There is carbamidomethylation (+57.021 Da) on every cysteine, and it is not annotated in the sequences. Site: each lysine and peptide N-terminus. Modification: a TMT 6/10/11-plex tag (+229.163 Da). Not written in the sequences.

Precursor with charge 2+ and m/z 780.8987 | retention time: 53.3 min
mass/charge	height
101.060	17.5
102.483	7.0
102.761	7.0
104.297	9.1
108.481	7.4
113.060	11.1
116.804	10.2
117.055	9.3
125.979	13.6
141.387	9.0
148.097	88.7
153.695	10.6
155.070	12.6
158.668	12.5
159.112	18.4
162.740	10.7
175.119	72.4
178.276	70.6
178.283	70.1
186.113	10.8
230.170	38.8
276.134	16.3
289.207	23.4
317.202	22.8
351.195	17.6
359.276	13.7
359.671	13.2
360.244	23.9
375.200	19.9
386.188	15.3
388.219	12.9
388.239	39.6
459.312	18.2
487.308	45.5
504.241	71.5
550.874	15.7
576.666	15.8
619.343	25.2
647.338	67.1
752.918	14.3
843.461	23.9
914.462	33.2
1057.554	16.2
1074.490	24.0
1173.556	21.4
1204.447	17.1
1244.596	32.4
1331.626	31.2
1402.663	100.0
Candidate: SAVCPVVDEAER - near certain, 99%
Modifications: only the fixed ones
Molecular formula: C62[13C]4H110N17[15N]O23S
Calculated mass: 1559.7816 Da
Intensity explained: 48%
Observed mass: 1559.783 Da
Labelled peaks: 175.12 = y1; 504.24 = y4; 647.34 = b4; 487.31 = b3; 388.24 = b2; 230.17 = intact tag; 914.46 = y8; 1244.60 = y11; 619.34 = a4; 1074.49 = y9; 843.46 = b6; 360.24 = a2; 289.21 = a1; 317.20 = b1; 1173.56 = y10; 375.20 = y3; 459.31 = a3; 1057.55 = b8; 359.67 = y6++

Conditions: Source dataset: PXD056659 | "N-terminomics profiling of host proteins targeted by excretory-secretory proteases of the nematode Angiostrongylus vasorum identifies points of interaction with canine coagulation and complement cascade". Species in the dataset: Canis lupus familiaris and Angiostrongylus vasorum. The sample: material: serum; health: healthy; tmt channels: Angiostrongylus vasorum ESP-treated and PBS control, 5 dogs each; extract: post-polymer N-terminal peptides (TAILS). Digest: trypsin. These are HCD spectra acquired on Orbitrap Fusion Lumos.